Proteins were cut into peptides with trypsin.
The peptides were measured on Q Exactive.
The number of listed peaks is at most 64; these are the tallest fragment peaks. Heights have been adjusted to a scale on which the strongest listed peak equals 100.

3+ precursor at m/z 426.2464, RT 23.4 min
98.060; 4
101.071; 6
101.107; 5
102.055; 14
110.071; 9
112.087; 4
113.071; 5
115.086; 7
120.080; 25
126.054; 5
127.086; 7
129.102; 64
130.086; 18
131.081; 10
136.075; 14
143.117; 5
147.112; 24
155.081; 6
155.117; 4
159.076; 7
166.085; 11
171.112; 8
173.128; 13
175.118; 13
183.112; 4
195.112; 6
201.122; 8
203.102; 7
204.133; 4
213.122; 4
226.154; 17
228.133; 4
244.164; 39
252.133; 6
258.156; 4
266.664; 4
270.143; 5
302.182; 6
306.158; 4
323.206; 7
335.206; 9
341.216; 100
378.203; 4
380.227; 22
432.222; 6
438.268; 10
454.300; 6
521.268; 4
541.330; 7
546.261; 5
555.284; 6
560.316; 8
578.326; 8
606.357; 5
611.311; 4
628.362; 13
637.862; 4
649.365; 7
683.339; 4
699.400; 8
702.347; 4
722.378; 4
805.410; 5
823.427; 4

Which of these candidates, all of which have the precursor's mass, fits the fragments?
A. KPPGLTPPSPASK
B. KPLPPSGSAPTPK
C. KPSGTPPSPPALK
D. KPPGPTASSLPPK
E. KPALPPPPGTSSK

Select D (KPPGPTASSLPPK). Matched b and y ion counts: 4 for A, 3 for B, 2 for C, 14 for D and 2 for E.

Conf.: very high, 99%
Peak assignments:
| m/z | ion |
|---|---|
| 147.112 | y1 |
| 244.164 | y2 |
| 341.216 | y3 |
| 171.112 | y3++ |
| 454.300 | y4 |
| 541.330 | y5 |
| 628.362 | y6 |
| 699.400 | y7 |
| 226.154 | b2 |
| 323.206 | b3 |
| 380.227 | b4 |
| 578.326 | b6 |
| 649.365 | b7 |
| 823.427 | b9 |
| 129.102 | y1-H2O |
| 130.086 | y1-NH3 |
| 560.316 | b6-H2O |
| 805.410 | b9-H2O |
| 101.107 | a1 |
| 127.086 | int. PG-CO |
| 131.081 | int. AS-CO |
| 155.081 | int. PG |
| 159.076 | int. AS |
| 173.128 | int. SL-CO |
| 183.112 | int. SL-H2O |
| 195.112 | int. PP |
| 201.122 | int. SL |
| 252.133 | int. PPG |
| 270.143 | int. PTA |
| 521.268 | int. PPGPTA |